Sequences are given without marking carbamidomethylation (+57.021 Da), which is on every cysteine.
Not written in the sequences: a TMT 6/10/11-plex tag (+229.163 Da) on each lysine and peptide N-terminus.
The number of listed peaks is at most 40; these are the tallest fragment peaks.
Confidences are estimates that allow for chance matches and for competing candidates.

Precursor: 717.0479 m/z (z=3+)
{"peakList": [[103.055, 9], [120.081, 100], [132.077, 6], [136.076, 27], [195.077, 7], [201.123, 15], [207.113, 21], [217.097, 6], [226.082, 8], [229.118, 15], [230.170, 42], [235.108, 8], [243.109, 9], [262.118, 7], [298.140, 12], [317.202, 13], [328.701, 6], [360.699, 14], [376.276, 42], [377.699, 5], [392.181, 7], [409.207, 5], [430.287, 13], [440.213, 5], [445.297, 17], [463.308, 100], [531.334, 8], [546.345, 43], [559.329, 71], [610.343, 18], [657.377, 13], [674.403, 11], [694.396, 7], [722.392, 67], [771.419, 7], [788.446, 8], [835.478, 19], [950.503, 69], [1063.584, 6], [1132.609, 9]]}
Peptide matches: {"SLEYLDLSFNQM(+15.99)SK": 0.99}
Mods: oxidation on M12
Formula: C90[13C]8H155N19[15N]2O30S
Calculated monoisotopic mass: 2148.1179 Da
Explained intensity: 91%
Bond coverage: 10 of 13
Protein: Lumican (Lum, P51885)
Residues: 185-198
Taxon: Mus musculus
Neutral mass: 2148.122 Da
Peak labels: 120.081 (immonium F) | 136.076 (immonium Y) | 201.123 (int. LS) | 207.113 (int. SF-28) | 217.097 (int. SF-18) | 229.118 (int. LD) | 230.170 (cleaved tag) | 235.108 (int. SF) | 243.109 (int. NQ) | 262.118 (int. FN) | 317.202 (b(1)) | 360.699 (y(4)-18(2+)) | 376.276 (y(1)) | 392.181 (int. YLD) | 430.287 (b(2)) | 445.297 (y(2)-18) | 463.308 (y(2)) | 531.334 (a(3)) | 546.345 (y(3)-64) | 559.329 (b(3)) | 610.343 (y(3)) | 674.403 (y(4)-64) | 694.396 (a(4)) | 722.392 (b(4)) | 788.446 (y(5)-64) | 835.478 (b(5)) | 950.503 (b(6)) | 1063.584 (b(7)) | 1132.609 (b(8)-18)

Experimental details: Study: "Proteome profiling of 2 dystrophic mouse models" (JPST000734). Organism(s): Mus musculus. Sample details: strain: C57BL/6 background; material: tibialis anterior muscle; health: mixed: healthy and Duchenne muscular dystrophy models; time: 80 weeks of age; multiplexed genotypes: wild type, mdx, mdx52 (3 mice each); fraction: IEF fraction 35. Peptides were produced with trypsin as the protease. MS/MS on Q Exactive, fragmentation by HCD.